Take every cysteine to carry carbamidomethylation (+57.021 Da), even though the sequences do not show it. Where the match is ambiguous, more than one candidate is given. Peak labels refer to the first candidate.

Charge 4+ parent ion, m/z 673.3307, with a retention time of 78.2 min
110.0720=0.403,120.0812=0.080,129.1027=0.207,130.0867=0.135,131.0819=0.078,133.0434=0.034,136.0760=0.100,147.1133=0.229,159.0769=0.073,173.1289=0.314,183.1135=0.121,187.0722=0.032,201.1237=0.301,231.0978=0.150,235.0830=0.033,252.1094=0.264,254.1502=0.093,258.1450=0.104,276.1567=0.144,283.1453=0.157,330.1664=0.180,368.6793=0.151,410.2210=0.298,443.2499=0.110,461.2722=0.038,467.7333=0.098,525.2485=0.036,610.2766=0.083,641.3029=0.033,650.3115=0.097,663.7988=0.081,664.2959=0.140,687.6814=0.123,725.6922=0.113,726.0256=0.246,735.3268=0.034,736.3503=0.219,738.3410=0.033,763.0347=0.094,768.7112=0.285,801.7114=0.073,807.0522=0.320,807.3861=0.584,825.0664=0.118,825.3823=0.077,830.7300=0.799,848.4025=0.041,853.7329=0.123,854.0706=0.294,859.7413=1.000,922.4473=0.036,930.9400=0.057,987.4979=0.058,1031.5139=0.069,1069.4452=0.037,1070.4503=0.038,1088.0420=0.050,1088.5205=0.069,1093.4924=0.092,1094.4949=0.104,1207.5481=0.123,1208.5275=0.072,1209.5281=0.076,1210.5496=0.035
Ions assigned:
ion	m/z
y1	147.11
y4	461.27
y7++	410.22
y8++	467.73
y9++	525.25
y18++	987.50
y19+++	687.68
y20++	1088.04
y20+++	725.69
y21+++	768.71
y22+++	807.05
y23+++	830.73
y24+++	859.74
b2	201.12
y1-H2O	129.10
y1-NH3	130.09
y17-NH3++	922.45
b2-H2O	183.11
b3-H2O	254.15
a2	173.13
internal SA-CO	131.08
internal SA	159.08
internal AN(+0.98)	187.07
y20+++ isotope	726.03
y22+++ isotope	807.39
Likeliest peptide: ISAN(+0.98)ENSLAVRSTPAEDDSRDSQVK (prob. 0.60); alternatively ISANEN(+0.98)SLAVRSTPAEDDSRDSQVK (prob. 0.35)
The fragments leave the site open.

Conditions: The sample analysed here came from Homo sapiens. Conditions of this sample: material: colorectal tissue, microdissected cells (FFPE); clinical group: adenoma. For digestion, trypsin was used. Note that fragmentation was by HCD.